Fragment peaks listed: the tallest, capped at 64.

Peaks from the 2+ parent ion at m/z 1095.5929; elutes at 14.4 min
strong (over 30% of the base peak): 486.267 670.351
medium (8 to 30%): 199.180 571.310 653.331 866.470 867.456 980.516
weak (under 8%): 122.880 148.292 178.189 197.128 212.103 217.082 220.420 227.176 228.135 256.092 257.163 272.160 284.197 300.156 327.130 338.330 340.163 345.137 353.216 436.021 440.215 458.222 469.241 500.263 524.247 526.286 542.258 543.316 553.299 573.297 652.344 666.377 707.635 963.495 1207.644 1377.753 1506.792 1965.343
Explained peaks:
m/z 197.128: internal PV
m/z 199.180: a2
m/z 212.103: internal NP
m/z 217.082: internal ES
m/z 227.176: b2
m/z 228.135: internal IN
m/z 257.163: y2-H2O
m/z 272.160: internal SAL
m/z 284.197: b3
m/z 300.156: internal LGE
m/z 340.163: internal PNQ
m/z 469.241: y4-NH3
m/z 486.267: y4
m/z 524.247: internal PSPNQ
m/z 543.316: a6
m/z 553.299: b6-H2O
m/z 571.310: b6
m/z 573.297: y5
m/z 652.344: y6-H2O
m/z 653.331: y6-NH3
m/z 666.377: b7-H2O
m/z 670.351: y6
m/z 866.470: y8
m/z 963.495: y9-NH3
m/z 980.516: y9
m/z 1207.644: y11
m/z 1377.753: y13
m/z 1506.792: y14
Best candidate: LLGESALEGINLNPVPSPNQK
Confidence: firm
Monoisotopic mass: 2189.1692 Da | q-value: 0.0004 | Neutral mass: 2189.171 Da | Order taken from the database: E4-A6, G9-I10, N11-L12, P14-V15, P18-K21

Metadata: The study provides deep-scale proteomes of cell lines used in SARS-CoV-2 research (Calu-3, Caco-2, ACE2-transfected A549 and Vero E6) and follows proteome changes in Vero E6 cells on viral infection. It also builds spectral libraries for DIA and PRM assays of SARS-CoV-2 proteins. Digestion: trypsin. The data come from Orbitrap Fusion Lumos.